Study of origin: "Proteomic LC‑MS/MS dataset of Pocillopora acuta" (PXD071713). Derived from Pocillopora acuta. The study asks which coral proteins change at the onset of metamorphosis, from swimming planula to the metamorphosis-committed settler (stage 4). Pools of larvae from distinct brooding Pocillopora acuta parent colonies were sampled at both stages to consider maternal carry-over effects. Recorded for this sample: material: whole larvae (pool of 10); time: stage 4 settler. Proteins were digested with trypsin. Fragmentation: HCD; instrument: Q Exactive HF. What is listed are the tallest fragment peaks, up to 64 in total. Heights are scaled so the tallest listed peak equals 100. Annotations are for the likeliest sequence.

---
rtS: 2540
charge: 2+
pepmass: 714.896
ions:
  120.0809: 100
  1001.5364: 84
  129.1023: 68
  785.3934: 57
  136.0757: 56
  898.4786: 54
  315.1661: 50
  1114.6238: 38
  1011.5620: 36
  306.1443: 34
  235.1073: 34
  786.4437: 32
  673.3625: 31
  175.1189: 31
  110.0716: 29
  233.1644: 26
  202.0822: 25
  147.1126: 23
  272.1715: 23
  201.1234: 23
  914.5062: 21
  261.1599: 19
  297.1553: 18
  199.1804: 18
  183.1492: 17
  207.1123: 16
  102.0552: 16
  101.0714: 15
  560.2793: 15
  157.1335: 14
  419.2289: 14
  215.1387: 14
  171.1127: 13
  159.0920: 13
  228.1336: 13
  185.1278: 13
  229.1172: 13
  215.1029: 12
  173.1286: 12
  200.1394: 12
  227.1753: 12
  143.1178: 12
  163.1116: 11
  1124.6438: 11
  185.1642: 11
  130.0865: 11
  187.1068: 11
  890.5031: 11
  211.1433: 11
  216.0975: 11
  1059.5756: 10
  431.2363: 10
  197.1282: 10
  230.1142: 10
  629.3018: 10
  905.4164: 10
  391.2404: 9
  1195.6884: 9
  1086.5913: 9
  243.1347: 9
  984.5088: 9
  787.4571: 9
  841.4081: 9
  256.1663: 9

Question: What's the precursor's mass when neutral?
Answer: 1427.777 Da, where the mass equals 2 times (m/z − 1.00728).

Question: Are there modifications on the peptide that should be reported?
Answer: None to report.

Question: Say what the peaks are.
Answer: 175.12 -> y1 +R; 431.24 -> y4 +QGA; 560.28 -> y5 +E; 673.36 -> y6 +L; 786.44 -> y7 +I; 914.51 -> y8 +Q; 1001.54 -> y9 +S; 1114.62 -> y10 +L; 202.08 -> b2 +NS; 315.17 -> b3 +L; 984.51 -> y9-NH3; 297.16 -> b3-H2O; 101.07 -> Imm-Q; 102.06 -> Imm-E

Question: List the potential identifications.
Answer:
#1 NSLLSQILEQGAR: 0.99

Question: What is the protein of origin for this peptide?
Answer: Programmed cell death protein 5 (pdam_00003654, A0A3M6V0U2, Pocillopora damicornis), residues 47 to 59; number of other genes with the same peptide: 1.

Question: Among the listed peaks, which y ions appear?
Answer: y1, y4, y5, y6, y7, y8, y9 and y10.

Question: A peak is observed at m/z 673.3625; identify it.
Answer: That's y6 at m/z 673.3625, in other words the last 6 residues (LEQGAR), charge 1+.

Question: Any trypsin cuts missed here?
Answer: None present.